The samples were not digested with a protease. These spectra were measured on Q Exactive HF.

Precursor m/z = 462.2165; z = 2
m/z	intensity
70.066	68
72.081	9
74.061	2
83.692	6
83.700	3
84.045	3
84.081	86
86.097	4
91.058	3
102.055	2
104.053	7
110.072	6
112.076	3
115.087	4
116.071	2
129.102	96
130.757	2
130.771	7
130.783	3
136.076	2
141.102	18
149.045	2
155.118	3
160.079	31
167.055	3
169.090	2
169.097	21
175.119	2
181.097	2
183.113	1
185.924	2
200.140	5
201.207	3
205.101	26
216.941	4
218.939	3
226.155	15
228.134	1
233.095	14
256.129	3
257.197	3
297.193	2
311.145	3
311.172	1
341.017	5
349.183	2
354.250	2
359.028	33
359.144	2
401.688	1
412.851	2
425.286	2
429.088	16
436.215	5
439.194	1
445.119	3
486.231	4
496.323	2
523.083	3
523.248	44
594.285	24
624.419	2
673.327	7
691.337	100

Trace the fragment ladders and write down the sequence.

With a charge of 2+, the precursor at m/z 462.2165 amounts to 922.418 Da as a neutral molecule.

The y series is read from the C-terminus and starts from water plus a proton (19.018):
y1 175.119: +156.101 = R
y3 349.183: +174.064 = possibly A + C, or S + S (order not shown)
y4 436.215: +87.032 = S
y5 523.248: +87.033 = S
y6 594.285: +71.037 = A
y7 691.337: +97.052 = P
From the last y ion up to MH+: 232.09 = possibly M + T (order not shown)

From these steps alone: {232.09}PASS{174.064}R.

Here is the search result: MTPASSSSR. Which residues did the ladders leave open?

232.09: MT, 232.088 by calculation
174.064: SS, 174.064 by calculation
The whole peptide comes to 922.418 Da, against 922.418 measured.

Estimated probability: 99%
Marked peaks: 691.337 (y7) | 70.066 (immonium P) | 523.248 (y5) | 205.101 (a2) | 594.285 (y6) | 233.095 (b2) | 673.327 (y7-H2O) | 104.053 (immonium M) | 436.215 (y4) | 256.129 (internal PAS) | 74.061 (immonium T) | 175.119 (y1) | 349.183 (y3)